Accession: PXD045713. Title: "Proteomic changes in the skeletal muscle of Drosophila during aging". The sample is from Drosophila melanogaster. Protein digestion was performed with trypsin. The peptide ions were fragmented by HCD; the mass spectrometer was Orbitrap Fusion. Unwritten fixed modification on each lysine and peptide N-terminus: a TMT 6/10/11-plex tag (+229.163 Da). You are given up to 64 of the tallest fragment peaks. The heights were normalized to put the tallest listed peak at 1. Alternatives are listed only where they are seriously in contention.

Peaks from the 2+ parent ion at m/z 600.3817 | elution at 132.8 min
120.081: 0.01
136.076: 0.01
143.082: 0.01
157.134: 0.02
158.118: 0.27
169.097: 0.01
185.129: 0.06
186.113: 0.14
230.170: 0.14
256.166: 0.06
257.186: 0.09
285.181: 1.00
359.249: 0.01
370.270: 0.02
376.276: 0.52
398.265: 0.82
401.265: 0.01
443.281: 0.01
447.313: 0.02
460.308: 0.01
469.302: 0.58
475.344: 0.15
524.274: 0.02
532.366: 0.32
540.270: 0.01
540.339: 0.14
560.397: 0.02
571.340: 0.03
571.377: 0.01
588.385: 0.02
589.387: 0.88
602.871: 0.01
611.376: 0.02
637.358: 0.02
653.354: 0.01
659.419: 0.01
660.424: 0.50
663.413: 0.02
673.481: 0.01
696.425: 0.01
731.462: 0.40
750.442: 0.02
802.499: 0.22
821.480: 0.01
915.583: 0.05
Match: APAAAAAAK, weak; else AAPAAAAAK, very weak
Interpreted peaks for the first candidate: [(143.082, "internal AA"), (169.097, "internal PA"), (230.170, "tag ion"), (359.249, "y1-NH3"), (370.270, "a2"), (376.276, "y1"), (398.265, "b2"), (447.313, "y2"), (469.302, "b3"), (540.339, "b4"), (571.377, "y4-H2O"), (589.387, "y4"), (611.376, "b5"), (660.424, "y5"), (731.462, "y6"), (802.499, "y7")]